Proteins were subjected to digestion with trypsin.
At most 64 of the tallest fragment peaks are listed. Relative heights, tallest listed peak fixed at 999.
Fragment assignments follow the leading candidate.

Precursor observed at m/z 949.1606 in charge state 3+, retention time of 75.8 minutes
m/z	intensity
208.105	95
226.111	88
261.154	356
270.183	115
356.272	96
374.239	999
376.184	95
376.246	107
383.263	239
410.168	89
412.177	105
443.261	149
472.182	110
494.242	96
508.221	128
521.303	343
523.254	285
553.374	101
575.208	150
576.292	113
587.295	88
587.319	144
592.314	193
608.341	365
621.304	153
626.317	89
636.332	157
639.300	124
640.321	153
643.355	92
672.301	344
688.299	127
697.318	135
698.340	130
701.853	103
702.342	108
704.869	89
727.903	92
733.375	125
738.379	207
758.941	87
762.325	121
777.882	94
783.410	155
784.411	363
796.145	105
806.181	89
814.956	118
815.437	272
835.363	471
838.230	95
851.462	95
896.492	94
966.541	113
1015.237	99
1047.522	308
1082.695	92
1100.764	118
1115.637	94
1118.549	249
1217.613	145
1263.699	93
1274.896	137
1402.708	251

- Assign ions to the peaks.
  y2 = 261.154 | y3 = 374.239 | y4 = 521.303 | y5 = 672.301 | y6 = 835.363 | y8 = 1047.522 | y9 = 1118.549 | b4 = 523.254 | b5 = 636.332 | b6 = 783.410 | b7 = 896.492 | b10 = 1217.613 | b12 = 1402.708 | a5 = 608.341 | internal-VAV = 270.183 | internal-FDL = 376.184 | internal-GLLV = 383.263 | internal-FFD = 410.168

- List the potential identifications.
    LFFDLFLSSFQGLLVAVLYC[Trioxidation]FLNK [90%]

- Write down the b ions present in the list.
  b4, b5, b6, b7, b10 and b12.